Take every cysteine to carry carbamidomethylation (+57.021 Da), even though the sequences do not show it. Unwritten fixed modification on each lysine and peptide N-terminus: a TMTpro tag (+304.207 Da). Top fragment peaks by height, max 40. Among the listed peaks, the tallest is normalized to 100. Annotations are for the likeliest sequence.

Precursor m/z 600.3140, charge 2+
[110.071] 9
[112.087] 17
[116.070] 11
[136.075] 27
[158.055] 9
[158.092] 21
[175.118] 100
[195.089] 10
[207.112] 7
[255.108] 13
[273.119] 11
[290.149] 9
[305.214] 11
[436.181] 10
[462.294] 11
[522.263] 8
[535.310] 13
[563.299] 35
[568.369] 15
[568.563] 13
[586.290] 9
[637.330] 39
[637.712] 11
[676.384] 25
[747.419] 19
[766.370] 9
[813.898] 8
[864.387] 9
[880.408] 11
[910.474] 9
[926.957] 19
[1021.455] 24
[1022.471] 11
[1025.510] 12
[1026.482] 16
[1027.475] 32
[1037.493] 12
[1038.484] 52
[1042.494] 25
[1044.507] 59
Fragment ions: 112.087 (R-NH3 immonium) | 136.075 (Y immonium) | 158.092 (y1-NH3+) | 175.118 (y1+) | 273.119 (y2-NH3+) | 290.149 (y2+) | 305.214 (tag ion) | 436.181 (y3-NH3+) | 535.310 (a2+) | 563.299 (b2+) | 637.330 (y5+) | 676.384 (b3+) | 747.419 (b4+) | 766.370 (y6+) | 910.474 (b5+) | 1025.510 (b6+)
Proposed sequence: EELAYDR
Confidence: 0.99
Modifications: only the fixed ones
Formula: C46[13C]7H83N11[15N]2O18
Precursor mass error: -1.7 ppm
Share of listed intensity explained: 48%
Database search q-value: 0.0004
Organism: Homo sapiens

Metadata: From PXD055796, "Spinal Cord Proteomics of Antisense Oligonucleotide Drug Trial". The sample is from Homo sapiens. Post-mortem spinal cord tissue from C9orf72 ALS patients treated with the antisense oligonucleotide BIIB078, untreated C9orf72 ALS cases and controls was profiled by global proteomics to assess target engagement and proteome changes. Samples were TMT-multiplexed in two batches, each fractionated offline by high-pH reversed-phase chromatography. Conditions of this sample: run type: fraction series; material: spinal cord tissue; extract: high-pH reversed-phase peptide fraction; fraction: 28. Protease for the digest: trypsin. Run on Orbitrap Astral, fragmented with HCD.